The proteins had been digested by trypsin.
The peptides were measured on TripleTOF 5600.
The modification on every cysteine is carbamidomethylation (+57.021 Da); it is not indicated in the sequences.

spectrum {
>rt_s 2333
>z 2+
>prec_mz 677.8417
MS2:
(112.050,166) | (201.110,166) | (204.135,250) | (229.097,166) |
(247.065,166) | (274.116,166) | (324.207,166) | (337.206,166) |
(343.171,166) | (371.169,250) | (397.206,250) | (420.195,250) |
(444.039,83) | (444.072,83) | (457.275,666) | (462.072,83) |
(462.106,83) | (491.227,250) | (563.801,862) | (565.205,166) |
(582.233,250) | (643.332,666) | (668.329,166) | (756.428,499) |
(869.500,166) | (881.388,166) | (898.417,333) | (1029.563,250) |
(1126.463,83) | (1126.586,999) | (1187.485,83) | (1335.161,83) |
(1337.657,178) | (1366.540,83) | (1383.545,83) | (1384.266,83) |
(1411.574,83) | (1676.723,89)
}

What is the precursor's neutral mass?
1353.669 Da, from (m/z − 1.00728) × 2.

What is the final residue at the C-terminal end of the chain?
The residue is lysine (K).

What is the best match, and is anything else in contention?
NNPCLIGEPGVGK, 99%

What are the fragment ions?
204.135 = y2, 229.097 = b2, 457.275 = y5, 563.801 = y11(2+), 582.233 = b5-17, 643.332 = y7, 756.428 = y8, 869.500 = y9, 881.388 = b8-17, 898.417 = b8, 1126.586 = y11

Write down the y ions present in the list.
y2, y5, y7, y8, y9 and y11.